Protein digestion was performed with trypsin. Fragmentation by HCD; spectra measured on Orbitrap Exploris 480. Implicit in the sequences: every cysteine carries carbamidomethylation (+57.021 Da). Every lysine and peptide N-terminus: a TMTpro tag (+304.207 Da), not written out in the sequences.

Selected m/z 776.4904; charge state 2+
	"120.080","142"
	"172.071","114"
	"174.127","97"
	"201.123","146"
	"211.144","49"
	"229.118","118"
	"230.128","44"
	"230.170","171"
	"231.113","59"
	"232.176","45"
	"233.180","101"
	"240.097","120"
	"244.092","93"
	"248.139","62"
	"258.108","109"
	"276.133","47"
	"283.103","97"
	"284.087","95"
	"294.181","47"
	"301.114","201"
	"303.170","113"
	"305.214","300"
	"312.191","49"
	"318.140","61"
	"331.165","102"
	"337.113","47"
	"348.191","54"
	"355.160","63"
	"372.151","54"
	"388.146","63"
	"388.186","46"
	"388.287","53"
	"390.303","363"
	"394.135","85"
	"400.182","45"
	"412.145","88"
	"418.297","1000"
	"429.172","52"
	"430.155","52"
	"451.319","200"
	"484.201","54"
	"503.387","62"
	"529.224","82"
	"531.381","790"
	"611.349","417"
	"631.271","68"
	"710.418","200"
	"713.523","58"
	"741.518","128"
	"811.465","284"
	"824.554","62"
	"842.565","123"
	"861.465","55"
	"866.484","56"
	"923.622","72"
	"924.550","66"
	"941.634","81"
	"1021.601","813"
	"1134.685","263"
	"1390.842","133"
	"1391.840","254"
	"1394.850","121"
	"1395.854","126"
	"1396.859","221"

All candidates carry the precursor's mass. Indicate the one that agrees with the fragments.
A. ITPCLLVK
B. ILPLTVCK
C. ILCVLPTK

B fits best. Counting the matched b and y ions gives 3 for A, 12 for B and 5 for C.

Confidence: 0.99
Peak identities: 201.123 internal TV; 211.144 internal LP; 294.181 internal PLT-H2O; 305.214 intact tag; 312.191 internal PLT; 390.303 a1; 418.297 b1; 451.319 y1; 503.387 a2; 531.381 b2; 611.349 y2; 710.418 y3; 713.523 a4; 741.518 b4; 811.465 y4; 824.554 b5-H2O; 842.565 b5; 923.622 b6-H2O; 924.550 y5; 941.634 b6; 1021.601 y6; 1134.685 y7